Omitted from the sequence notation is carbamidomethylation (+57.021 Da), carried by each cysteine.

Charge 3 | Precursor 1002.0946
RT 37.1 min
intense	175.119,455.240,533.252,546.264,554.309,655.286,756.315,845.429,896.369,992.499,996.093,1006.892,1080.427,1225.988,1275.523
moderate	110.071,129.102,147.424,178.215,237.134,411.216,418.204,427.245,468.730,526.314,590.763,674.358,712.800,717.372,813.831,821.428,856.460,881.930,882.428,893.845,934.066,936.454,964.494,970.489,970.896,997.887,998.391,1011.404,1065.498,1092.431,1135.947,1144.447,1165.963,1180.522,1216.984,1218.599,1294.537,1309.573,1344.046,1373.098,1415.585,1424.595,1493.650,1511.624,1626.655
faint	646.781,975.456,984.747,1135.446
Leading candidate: FGIHVYQFPECDSDEDEDFKQQDR
Confidence: 99%
Modified residues: only the fixed ones; Elemental formula: C130H182N34O47S; Precursor mass error: +0.1 ppm; Matched intensity: 92%; Bond coverage: 20 of 23; Neutral mass: 3003.262 Da
Ions assigned: {"110.071": "imm(H)", "175.119": "y1", "237.134": "HV internal", "411.216": "y6^2+", "418.204": "y3", "427.245": "a4", "455.240": "b4", "468.730": "y7^2+", "526.314": "a5", "533.252": "y8^2+", "546.264": "y4", "554.309": "b5", "590.763": "y9^2+", "655.286": "y10^2+", "674.358": "y5", "712.800": "y11^2+", "717.372": "b6", "756.315": "y12^2+", "813.831": "y13^2+", "821.428": "y6", "845.429": "b7", "893.845": "y14^2+", "896.369": "y21^3+", "934.066": "y22^3+", "936.454": "y7", "992.499": "b8", "996.093": "prec-18^3+", "997.887": "y16-18^2+", "998.391": "y16-18^2+ isotope", "1006.892": "y16^2+", "1065.498": "y8", "1080.427": "y17^2+", "1092.431": "b18^2+", "1135.446": "y18-18^2+", "1135.947": "y18-17^2+", "1144.447": "y18^2+", "1165.963": "b19^2+", "1180.522": "y9", "1216.984": "y19-18^2+", "1218.599": "b10", "1225.988": "y19^2+", "1275.523": "y20^2+", "1309.573": "y10", "1344.046": "y21^2+", "1415.585": "b23^2+", "1424.595": "y11", "1493.650": "b12", "1511.624": "y12", "1626.655": "y13"}

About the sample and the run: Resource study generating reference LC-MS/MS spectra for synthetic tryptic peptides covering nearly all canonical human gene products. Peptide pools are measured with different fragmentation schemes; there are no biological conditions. Fragmentation used: HCD. Material: synthetic peptides.